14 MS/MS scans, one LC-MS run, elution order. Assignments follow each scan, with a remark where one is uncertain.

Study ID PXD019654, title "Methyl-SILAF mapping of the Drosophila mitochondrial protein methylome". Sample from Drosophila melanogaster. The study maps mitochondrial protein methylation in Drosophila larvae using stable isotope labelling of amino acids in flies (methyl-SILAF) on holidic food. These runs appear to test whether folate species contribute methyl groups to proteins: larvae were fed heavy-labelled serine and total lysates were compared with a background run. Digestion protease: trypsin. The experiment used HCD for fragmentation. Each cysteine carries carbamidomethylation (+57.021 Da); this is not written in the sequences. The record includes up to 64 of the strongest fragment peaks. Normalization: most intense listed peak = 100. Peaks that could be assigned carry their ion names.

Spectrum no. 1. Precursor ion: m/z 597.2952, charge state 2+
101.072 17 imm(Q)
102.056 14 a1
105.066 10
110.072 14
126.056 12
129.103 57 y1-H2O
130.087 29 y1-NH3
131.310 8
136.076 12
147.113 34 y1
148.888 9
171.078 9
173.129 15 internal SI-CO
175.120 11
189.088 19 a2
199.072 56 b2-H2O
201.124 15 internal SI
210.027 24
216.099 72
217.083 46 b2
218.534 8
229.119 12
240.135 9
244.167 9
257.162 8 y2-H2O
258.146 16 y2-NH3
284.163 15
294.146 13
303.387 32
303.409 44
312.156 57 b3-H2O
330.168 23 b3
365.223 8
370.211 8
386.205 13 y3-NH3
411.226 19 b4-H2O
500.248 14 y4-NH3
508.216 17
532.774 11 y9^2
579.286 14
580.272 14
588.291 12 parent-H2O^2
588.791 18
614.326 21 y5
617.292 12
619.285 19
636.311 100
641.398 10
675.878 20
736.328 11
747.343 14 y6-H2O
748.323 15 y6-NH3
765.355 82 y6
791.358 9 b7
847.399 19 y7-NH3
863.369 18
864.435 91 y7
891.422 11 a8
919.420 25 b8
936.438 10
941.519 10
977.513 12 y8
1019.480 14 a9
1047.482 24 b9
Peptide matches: {"ESIVEPNQQK plus a sodium ion in place of a proton (+21.982 Da), site not determined": "90%"}

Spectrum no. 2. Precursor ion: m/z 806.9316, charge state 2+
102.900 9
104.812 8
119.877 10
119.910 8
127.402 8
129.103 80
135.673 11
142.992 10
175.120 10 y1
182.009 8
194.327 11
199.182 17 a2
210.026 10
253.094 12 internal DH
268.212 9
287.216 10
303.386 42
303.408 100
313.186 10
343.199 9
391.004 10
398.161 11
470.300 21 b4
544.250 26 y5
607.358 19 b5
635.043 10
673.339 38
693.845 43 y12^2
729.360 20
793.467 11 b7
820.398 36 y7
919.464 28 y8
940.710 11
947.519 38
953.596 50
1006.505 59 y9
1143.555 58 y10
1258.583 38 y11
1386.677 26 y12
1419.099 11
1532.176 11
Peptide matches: {"LIKDHSVYLTND[Dehydrated]GR": "60%", "LIKDHSVYLT[Dehydrated]NDGR": "25%"}
The fragments leave the site open.

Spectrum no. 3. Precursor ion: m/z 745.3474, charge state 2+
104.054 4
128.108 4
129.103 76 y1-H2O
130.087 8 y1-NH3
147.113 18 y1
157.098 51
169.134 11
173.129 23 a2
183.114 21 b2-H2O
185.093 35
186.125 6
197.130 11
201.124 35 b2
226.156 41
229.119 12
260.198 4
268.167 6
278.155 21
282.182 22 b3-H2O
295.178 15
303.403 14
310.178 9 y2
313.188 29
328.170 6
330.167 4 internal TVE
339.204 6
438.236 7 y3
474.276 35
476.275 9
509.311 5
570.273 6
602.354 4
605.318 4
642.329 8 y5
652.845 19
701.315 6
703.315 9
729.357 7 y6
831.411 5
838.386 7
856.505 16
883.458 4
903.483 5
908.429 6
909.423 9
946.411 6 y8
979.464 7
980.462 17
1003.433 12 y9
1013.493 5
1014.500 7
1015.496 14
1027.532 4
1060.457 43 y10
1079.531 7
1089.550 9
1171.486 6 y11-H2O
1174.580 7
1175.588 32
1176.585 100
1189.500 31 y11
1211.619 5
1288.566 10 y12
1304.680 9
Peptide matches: {"VTVEGGGCSGFQYK with an M+1 precursor": "99%"}
Modifications: only the fixed ones; Chemical formula: C64H97N17O22S

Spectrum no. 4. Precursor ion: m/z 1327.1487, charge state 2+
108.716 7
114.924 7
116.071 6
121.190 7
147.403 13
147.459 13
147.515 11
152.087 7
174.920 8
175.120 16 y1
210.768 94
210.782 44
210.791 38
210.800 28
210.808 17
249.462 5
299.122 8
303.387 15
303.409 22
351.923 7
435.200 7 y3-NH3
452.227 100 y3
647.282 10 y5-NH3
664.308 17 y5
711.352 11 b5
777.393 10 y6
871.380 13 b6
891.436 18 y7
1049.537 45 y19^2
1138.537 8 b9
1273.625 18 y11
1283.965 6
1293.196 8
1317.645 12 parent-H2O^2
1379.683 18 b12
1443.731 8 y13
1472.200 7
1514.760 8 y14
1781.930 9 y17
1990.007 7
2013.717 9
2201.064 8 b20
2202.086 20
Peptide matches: {"YIYDRCPAVAAVGPVENLPDYNR with an M+1 precursor": "99%"}
Modifications: only the fixed ones; Chemical formula: C118H178N32O36S

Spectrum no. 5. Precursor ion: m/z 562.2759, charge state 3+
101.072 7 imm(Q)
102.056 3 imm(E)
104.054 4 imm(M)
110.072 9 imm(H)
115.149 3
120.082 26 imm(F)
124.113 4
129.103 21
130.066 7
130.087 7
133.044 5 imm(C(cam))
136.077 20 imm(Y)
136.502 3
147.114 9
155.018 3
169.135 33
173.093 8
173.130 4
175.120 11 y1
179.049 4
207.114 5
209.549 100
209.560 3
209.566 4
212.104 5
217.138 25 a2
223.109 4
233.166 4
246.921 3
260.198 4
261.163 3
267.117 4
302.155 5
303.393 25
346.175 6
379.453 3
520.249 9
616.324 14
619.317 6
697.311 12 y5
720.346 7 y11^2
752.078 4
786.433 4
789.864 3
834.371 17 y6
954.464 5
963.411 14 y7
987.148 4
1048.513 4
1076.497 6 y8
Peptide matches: {"IMYSLLEHSFQCR with an M+1 precursor": "99%"}
Modifications: only the fixed ones; Chemical formula: C74H114N20O21S2

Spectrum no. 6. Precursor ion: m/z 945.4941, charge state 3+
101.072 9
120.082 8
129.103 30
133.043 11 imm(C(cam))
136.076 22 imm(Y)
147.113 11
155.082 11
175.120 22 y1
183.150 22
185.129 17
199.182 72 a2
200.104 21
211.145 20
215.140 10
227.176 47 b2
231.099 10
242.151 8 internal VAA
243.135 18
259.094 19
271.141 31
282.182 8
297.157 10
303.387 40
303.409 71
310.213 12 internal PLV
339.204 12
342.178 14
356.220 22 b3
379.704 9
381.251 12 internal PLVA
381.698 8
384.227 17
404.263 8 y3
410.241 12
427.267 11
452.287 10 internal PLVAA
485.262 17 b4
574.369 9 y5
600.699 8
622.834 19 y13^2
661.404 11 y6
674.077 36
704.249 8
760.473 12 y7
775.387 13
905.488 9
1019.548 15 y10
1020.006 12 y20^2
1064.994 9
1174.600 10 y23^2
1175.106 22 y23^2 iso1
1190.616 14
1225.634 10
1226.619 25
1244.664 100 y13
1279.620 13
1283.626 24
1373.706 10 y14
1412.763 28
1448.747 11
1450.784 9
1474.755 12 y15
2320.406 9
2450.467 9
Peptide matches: {"LLEEPLVAAYCVTEPGAGSDVSGIKTR with an M+2 precursor": "99%"}
Modifications: only the fixed ones; Chemical formula: C123H202N32O42S

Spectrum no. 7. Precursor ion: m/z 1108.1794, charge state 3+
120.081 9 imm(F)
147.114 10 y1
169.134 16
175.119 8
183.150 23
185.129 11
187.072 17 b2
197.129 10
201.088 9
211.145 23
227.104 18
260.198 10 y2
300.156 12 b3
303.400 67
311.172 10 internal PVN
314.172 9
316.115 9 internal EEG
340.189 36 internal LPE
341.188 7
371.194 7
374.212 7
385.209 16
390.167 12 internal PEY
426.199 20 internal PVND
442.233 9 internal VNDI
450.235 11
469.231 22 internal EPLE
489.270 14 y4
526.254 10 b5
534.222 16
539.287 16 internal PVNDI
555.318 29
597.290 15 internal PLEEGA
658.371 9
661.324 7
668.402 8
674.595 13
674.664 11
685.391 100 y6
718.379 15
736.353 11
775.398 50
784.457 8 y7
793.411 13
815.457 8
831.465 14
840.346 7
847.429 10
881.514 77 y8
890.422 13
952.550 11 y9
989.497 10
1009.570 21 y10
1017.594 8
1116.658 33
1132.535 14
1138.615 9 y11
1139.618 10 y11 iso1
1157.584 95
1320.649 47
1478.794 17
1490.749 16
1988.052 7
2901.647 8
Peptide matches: {"DALPEYSTFDEN[Deamidated]MEAEPLEEGAPVPVNDIK with an M+2 precursor": "80%", "DALPEYSTFDENMEAEPLEEGAPVPVNDIK with an M+3 precursor": "10%"}
The extra dalton could be deamidation or an isotope peak.

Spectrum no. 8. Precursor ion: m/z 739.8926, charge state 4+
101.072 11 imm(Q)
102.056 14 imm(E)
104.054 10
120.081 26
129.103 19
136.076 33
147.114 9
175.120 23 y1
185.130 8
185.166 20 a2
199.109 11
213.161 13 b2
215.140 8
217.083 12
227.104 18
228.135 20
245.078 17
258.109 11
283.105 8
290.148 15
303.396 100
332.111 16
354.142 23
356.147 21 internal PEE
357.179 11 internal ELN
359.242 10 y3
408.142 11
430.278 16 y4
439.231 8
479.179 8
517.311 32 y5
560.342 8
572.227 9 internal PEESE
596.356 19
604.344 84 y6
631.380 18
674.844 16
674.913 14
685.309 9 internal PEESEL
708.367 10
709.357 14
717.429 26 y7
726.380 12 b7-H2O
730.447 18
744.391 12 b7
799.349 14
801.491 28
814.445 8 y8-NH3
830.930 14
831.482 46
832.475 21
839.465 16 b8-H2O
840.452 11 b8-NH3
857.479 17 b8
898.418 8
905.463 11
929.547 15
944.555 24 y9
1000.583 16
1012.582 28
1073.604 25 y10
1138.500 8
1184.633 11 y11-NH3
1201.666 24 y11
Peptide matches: {"VITNNTTLPEESELNVQELNLSSAALR with an M+1 precursor": "98%"}
Modifications: none; Chemical formula: C125H211N35O47

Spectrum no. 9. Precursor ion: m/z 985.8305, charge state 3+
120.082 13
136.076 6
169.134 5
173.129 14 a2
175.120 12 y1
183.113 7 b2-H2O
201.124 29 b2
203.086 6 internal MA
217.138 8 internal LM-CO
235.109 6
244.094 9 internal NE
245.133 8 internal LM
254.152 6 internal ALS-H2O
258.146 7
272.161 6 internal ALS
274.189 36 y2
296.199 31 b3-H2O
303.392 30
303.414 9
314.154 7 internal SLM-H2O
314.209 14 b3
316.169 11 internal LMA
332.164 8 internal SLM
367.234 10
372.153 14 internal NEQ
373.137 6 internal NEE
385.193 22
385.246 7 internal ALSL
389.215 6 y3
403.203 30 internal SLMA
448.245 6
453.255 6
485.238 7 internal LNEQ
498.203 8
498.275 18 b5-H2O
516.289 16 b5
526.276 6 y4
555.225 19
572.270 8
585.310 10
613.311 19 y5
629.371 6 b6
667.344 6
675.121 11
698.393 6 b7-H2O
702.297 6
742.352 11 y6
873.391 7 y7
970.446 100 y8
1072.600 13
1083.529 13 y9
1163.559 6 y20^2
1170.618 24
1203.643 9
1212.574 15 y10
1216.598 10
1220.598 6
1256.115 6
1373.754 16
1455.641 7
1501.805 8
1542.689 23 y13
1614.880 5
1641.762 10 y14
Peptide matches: {"ISLMALSLNEQIVSNEELPMESHDVR with an M+1 precursor": "90%", "ISLMALSLN[Deamidated]EQIVSNEELPMESHDVR": "10%"}
The extra dalton could be deamidation or an isotope peak.
Modifications: none; Chemical formula: C125H208N34O44S2

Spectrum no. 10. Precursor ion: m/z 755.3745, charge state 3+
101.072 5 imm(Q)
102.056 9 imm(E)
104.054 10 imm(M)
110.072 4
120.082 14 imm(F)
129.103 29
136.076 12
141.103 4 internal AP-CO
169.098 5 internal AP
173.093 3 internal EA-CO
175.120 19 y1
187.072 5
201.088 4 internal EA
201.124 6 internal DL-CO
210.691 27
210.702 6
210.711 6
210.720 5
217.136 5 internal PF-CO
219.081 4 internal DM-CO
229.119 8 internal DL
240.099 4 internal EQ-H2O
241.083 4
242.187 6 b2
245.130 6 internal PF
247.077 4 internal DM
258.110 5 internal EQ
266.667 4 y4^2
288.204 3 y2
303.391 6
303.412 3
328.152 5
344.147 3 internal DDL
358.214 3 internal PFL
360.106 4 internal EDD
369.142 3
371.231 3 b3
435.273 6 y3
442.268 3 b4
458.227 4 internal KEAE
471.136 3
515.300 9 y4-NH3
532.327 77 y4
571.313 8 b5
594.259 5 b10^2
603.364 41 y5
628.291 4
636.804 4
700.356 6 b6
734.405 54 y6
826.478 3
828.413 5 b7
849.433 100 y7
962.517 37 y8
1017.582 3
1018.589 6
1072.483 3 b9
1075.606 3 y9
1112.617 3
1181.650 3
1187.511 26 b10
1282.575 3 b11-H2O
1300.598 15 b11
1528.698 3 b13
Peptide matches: {"LKEAEEQEDDLLDMAPFLR with an M+2 precursor": "99%"}
Modifications: none; Chemical formula: C98H156N24O35S

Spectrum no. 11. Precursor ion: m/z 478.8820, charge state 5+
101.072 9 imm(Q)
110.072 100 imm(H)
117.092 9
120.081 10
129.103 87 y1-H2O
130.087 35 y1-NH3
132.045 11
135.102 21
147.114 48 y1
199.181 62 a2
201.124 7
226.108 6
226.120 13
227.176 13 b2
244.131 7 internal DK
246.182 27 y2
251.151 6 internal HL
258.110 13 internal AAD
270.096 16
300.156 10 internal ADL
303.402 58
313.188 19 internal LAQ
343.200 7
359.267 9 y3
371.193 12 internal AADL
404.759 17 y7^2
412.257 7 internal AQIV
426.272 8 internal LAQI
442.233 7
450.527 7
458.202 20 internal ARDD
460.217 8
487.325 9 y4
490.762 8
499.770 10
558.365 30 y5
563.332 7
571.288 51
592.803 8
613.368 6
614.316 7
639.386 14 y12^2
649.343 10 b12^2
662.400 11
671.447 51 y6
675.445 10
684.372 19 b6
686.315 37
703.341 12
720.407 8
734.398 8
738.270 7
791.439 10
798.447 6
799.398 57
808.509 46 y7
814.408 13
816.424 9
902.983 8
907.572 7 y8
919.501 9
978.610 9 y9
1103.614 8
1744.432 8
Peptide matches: {"ILARDDLDKAADLAVHLAQIVK with an M+2 precursor": "98%"}
Modifications: none; Chemical formula: C106H182N30O32

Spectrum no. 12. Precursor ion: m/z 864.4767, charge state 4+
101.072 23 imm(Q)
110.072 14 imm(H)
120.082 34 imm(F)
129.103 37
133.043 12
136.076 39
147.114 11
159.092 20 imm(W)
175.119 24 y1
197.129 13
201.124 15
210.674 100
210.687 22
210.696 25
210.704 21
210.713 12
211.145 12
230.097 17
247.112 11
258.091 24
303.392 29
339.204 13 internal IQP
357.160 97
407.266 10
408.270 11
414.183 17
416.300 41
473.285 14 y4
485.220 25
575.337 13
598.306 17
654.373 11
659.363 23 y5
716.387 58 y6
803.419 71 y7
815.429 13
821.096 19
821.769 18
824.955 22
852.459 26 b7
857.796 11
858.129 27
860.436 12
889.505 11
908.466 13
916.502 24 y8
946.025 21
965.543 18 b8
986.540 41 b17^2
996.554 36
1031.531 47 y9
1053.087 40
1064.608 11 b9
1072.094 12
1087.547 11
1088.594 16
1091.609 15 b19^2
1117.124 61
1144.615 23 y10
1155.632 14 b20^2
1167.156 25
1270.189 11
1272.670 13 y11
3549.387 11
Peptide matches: {"KPEQLQQLVAFDPVHIQPLQLDLSGWQAVR with an M+1 precursor": "90%"}
Modifications: none; Chemical formula: C158H249N43O44

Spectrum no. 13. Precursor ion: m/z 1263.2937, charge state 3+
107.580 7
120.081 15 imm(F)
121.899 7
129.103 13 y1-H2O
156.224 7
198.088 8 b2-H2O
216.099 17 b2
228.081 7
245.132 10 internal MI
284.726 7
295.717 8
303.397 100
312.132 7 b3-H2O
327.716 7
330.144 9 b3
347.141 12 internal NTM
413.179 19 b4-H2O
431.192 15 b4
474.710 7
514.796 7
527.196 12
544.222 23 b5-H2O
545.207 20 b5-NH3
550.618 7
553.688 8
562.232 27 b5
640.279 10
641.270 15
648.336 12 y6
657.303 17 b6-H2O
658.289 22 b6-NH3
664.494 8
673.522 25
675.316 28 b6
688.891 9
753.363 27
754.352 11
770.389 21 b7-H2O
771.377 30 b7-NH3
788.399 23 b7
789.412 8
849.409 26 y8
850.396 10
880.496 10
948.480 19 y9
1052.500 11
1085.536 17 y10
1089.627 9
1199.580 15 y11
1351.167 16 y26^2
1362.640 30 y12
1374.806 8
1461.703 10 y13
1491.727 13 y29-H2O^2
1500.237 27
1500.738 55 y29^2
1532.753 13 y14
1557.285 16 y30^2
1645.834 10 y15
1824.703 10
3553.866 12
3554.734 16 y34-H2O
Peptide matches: {"TNNTMILPSN[Deamidated]PGDVNGFVAQALAVYNHVSNSNQATK": "55%", "TNNTMILPSNPGDVNGFVAQALAVYNHVSNSNQATK with an M+1 precursor": "20%", "TNNTMILPSNPGDVN[Deamidated]GFVAQALAVYNHVSNSNQATK": "15%"}
The extra dalton could be deamidation or an isotope peak.

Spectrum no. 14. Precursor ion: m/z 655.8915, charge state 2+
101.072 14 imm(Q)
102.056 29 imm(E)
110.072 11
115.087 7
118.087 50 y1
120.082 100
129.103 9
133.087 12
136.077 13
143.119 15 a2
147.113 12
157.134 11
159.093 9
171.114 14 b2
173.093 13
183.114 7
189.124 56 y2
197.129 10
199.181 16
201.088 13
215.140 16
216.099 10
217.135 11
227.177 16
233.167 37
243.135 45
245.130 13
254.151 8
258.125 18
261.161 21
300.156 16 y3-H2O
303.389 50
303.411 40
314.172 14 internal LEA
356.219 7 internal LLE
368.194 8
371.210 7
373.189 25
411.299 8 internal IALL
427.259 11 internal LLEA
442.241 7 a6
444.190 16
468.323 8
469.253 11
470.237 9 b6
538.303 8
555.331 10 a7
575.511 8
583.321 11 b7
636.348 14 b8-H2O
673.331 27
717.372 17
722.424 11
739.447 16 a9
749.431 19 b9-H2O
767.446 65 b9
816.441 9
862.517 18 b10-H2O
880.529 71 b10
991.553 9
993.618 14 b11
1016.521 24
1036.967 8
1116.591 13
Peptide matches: {"IGGGQGIALLLEAV": "99%"}
Modifications: none; Chemical formula: C59H103N15O18; Precursor error: +6.0 ppm; Termini: one end was not made by the enzyme